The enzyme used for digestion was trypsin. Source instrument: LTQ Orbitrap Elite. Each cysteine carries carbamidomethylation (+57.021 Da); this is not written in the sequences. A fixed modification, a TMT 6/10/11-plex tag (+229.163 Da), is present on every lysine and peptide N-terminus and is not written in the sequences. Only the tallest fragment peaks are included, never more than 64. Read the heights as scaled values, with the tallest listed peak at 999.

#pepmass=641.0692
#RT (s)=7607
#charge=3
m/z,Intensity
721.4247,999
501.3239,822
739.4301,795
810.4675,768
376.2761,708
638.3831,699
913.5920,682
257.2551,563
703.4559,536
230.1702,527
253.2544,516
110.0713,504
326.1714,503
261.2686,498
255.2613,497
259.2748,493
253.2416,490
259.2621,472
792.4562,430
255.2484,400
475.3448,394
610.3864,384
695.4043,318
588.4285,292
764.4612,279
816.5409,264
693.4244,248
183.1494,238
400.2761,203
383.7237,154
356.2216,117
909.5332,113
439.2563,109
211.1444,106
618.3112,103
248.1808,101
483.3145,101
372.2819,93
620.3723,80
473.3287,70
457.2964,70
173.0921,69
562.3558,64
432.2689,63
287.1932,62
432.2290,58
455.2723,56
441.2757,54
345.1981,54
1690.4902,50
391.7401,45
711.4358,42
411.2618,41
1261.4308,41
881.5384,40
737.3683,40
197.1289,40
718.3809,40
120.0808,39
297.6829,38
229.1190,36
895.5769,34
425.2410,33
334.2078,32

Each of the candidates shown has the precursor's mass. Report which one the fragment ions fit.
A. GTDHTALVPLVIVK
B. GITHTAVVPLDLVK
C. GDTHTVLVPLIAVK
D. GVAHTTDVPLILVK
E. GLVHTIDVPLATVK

B. The number of matched b and y ions is 4 for A, 15 for B, 3 for C, 7 for D and 4 for E.

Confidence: 0.99
Marked peaks: 376.2761 y1 +K; 475.3448 y2 +V; 588.4285 y3 +L; 703.4559 y4 +D; 816.5409 y5 +L; 913.5920 y6 +P; 457.2964 y6^2; 287.1932 b1 +G; 400.2761 b2 +I; 501.3239 b3 +T; 638.3831 b4 +H; 739.4301 b5 +T; 810.4675 b6 +A; 909.5332 b7 +V; 455.2723 b7^2; 895.5769 y6-H2O; 483.3145 b3-H2O; 620.3723 b4-H2O; 721.4247 b5-H2O; 792.4562 b6-H2O; 764.4612 b13-H2O^2; 372.2819 a2; 473.3287 a3; 610.3864 a4; 711.4358 a5; 881.5384 a7; 173.0921 internal TA; 183.1494 internal PL-CO; 197.1289 internal VP; 211.1444 internal PL; 229.1190 internal LD; 326.1714 internal PLD; 425.2410 internal VPLD; 439.2563 internal PLDL; 110.0713 H immonium; 230.1702 tag ion